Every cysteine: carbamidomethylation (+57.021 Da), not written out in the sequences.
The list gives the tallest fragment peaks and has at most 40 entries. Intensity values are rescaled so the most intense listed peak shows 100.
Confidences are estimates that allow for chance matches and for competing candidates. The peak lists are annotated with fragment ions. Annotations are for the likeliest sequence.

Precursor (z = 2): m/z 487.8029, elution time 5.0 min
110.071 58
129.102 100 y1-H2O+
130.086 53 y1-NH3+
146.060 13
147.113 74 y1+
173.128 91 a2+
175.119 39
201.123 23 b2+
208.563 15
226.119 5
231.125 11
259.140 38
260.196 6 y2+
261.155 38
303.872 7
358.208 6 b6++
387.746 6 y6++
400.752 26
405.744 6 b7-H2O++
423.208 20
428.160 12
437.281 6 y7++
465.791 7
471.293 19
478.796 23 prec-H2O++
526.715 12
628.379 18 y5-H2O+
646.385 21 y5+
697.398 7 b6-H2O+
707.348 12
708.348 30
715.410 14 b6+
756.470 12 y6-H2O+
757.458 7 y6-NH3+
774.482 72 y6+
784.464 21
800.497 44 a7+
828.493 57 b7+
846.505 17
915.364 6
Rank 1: TVKRETLK
Estimated confidence: 99%
Mods: none
Chemical formula: C42H79N13O13
Theoretical neutral mass: 973.5920 Da
Precursor mass error: -0.8 ppm
Share of listed intensity explained: 61%
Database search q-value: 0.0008
Protein match: Exportin-1 (XPO1, O14980)
Protein positions: 750-757
Organism: Homo sapiens
Order not fixed by the main ion series: R4-T6

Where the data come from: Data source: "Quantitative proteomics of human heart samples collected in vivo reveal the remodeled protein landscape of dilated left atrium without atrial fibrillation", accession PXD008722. The sample comes from Homo sapiens. The sample: material: right atrium biopsy; clinical group: mitral valve regurgitation; fraction: 11. The peptides come from proteins digested with trypsin. The spectra come from Q Exactive, and fragmentation was by HCD.